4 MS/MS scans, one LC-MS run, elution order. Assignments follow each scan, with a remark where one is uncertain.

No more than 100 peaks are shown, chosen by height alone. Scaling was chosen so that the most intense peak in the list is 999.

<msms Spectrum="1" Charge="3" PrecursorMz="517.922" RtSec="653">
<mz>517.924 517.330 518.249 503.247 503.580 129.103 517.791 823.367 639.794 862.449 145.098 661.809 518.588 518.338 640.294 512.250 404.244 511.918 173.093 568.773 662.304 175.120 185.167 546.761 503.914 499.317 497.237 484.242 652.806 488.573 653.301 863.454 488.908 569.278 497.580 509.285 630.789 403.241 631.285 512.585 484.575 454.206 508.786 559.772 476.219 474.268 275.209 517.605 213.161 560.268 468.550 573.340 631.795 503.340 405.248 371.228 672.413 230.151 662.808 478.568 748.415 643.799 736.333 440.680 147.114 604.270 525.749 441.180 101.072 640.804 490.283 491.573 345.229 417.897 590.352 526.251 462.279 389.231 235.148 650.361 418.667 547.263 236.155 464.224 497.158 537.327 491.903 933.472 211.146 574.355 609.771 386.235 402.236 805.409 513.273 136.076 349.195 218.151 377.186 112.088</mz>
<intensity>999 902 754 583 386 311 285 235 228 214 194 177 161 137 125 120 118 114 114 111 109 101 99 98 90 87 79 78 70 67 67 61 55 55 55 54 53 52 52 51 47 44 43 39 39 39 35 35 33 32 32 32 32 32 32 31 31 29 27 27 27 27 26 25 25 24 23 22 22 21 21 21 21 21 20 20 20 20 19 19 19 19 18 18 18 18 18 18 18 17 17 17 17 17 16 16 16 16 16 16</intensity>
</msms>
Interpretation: unknown

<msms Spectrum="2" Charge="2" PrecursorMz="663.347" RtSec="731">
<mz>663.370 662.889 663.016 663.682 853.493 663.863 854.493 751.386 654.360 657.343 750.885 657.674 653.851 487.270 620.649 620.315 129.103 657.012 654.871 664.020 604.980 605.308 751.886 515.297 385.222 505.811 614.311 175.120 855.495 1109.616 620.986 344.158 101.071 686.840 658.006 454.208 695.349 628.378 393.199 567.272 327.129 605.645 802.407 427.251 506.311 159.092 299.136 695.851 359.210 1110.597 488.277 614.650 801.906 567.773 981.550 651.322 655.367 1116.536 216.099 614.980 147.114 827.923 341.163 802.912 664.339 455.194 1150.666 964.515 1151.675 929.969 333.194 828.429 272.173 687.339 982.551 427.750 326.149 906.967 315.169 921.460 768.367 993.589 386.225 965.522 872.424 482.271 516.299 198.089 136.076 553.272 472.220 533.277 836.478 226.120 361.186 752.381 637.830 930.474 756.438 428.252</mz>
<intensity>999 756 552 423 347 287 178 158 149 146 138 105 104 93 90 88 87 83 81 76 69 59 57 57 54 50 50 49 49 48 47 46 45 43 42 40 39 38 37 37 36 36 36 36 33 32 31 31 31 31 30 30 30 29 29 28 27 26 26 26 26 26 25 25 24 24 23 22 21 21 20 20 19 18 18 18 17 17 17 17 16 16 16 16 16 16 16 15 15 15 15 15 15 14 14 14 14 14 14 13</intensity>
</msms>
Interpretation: QSGAQPQLGVSPR at M+1
Confidence: 90%
Peak labels: a1 (101.071), y1 (175.120), b2-H2O (198.089), b2 (216.099), y2 (272.173), b4-H2O (326.149), b4-NH3 (327.129), b4 (344.158), y3 (359.210), y8++ (427.251), y8++ M+1 (427.750), y8++ M+2 (428.252), b5-H2O (454.208), b5-NH3 (455.194), b5 (472.220), y9-H2O++ (482.271), y5 (515.297), y5 M+1 (516.299), y6 (628.378), prec-H2O++ (653.851), y7 (756.438), y8-NH3 (836.478), y8 (853.493), y8 M+1 (854.493), y8 M+2 (855.495), y9-NH3 (964.515), y9-NH3 M+1 (965.522), y9 (981.550), y9 M+1 (982.551), y11 (1109.616)

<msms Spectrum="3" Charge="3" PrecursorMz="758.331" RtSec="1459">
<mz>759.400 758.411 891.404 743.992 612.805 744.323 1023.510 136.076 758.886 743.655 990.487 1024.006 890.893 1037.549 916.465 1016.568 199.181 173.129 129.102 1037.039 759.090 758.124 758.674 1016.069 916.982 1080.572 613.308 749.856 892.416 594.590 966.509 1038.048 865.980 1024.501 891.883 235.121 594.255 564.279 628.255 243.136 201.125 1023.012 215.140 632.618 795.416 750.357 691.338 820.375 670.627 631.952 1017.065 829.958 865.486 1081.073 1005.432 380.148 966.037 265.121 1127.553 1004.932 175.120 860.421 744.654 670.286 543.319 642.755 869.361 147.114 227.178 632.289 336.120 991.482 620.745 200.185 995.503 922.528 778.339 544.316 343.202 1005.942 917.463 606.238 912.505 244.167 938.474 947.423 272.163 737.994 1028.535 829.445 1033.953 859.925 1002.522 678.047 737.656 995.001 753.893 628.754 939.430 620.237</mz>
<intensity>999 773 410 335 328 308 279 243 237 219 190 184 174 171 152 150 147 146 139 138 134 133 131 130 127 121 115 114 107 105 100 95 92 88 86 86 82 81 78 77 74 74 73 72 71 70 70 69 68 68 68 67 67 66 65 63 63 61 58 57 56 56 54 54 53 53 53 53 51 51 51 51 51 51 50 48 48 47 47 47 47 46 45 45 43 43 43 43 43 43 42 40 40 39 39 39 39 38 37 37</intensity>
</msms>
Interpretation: YTDLPEEYPHVAEFHTMR + a calcium ion in place of two protons (+37.947 Da) (site open)
Confidence: 90%
Peak labels: imm(Y) (136.076), y1 (175.120), b2 (265.121), b3 (380.148), y9++ (564.279), y10++ (612.805), y10++ M+1 (613.308), y15+++ (631.952), y15+++ M+1 (632.289), y15+++ M+2 (632.618), y5 (691.338), y12-H2O++ (749.856), y12-H2O++ M+1 (750.357), y6 (820.375), y14++ (890.893), y15++ (947.423), y8 (990.487), y8 M+1 (991.482), y16++ (1004.932), y16++ M+1 (1005.432), y16++ M+2 (1005.942), y9 (1127.553)

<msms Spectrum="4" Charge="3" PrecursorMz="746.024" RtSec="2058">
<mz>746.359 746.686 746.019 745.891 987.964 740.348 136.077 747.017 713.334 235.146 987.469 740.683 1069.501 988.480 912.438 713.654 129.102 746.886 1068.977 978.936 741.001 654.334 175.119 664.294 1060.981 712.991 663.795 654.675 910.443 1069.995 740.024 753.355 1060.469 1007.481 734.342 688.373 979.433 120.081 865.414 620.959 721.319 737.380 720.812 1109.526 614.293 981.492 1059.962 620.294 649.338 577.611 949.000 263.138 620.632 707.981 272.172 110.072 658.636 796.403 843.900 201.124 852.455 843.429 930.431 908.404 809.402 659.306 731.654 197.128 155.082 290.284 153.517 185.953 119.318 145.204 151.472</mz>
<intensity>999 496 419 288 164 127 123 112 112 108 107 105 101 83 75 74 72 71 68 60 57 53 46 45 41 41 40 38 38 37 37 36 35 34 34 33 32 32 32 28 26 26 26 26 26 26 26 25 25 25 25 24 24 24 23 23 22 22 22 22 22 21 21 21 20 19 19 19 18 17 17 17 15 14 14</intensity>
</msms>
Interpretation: VYDENNLLIVDNFMNKTR with a calcium ion in place of two protons (+37.947 Da) (unlocalised)
Confidence: 40%
Peak labels: imm(F) (120.081), imm(Y) (136.077), y1 (175.119), a2 (235.146), b2 (263.138), y15+++ (620.294), y15+++ M+1 (620.632), y5 (649.338), y16+++ (658.636), y17+++ (712.991), prec-H2O+++ (740.024), prec-NH3+++ (740.348), prec-NH3+++ M+1 (740.683), y6 (796.403), y14++ (865.414), y7 (910.443), y16-NH3++ (978.936), y16-NH3++ M+1 (979.433), y16++ (987.469), y16++ M+1 (987.964), y17-H2O++ (1059.962), y17-H2O++ M+1 (1060.469), y17++ (1068.977)

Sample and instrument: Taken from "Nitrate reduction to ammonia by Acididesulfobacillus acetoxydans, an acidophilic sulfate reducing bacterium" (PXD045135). Sample from Acididesulfobacillus acetoxydans. Experimental condition: strain: DSM 29876; material: cells; medium: anoxic basal medium with glycerol and yeast extract; time: mid-exponential phase; treatment: sulfate as electron acceptor (20 mM sulfate). The digesting enzyme was trypsin. The spectra come from Orbitrap Exploris 480, and fragmentation was by HCD.